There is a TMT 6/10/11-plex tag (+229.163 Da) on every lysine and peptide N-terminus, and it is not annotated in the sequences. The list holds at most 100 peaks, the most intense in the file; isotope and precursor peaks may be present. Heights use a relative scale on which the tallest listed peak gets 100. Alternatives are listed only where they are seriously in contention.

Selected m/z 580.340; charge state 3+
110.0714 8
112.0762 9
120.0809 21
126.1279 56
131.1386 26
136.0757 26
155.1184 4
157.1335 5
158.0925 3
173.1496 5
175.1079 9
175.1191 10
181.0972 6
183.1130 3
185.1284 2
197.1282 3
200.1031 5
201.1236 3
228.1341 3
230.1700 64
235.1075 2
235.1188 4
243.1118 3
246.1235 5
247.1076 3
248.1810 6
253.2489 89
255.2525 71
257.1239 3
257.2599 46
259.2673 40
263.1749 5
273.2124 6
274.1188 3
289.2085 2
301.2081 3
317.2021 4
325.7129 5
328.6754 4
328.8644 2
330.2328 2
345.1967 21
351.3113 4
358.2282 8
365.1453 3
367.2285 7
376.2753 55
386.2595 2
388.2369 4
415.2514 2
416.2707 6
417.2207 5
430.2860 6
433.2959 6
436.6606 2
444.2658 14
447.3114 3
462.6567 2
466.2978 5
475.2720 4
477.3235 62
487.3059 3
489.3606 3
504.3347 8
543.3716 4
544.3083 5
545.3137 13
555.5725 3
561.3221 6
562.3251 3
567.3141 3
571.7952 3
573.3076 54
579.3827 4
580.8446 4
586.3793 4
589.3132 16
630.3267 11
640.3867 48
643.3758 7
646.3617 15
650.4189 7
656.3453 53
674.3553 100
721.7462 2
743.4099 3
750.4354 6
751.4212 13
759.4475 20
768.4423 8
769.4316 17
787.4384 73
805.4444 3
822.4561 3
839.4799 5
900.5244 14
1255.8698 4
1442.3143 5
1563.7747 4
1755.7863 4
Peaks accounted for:
m/z 674.3553: b4
m/z 787.4384: b5
m/z 230.1700: intact tag
m/z 477.3235: y2
m/z 126.1279: reporter ion
m/z 376.2753: y1
m/z 573.3076: b3
m/z 656.3453: b4-H2O
m/z 640.3867: y3
m/z 131.1386: reporter ion
m/z 136.0757: imm Y
m/z 345.1967: b1
m/z 759.4475: a5
m/z 769.4316: b5-H2O
m/z 646.3617: a4
m/z 444.2658: b2
m/z 900.5244: b6
m/z 751.4212: y4-NH3
m/z 545.3137: a3
m/z 768.4423: y4
m/z 750.4354: y4-H2O
m/z 416.2707: a2
m/z 839.4799: y5
m/z 200.1031: AQ internal
m/z 157.1335: IA-CO internal
m/z 317.2021: a1
m/z 822.4561: y5-NH3
m/z 185.1284: IA internal
Rank 1: DVETLIAQYTK, probability 99%
Calculated monoisotopic mass: 1737.9918 Da
Explained intensity: 58%
Backbone bonds with an ion: 10 of 10
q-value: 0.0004
Protein match: Signal peptidase complex subunit 2 (KIW84_021167, A0A9D5B9L4)
Protein positions: 168-178
Taxon: Pisum sativum
Measured neutral mass: 1737.998 Da

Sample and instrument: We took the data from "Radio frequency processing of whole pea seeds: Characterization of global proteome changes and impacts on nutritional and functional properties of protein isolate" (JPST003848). This sample is of Lathyrus oleraceus subsp. oleraceus origin. The protease used was trypsin. Tandem mass spectra were obtained on Q Exactive.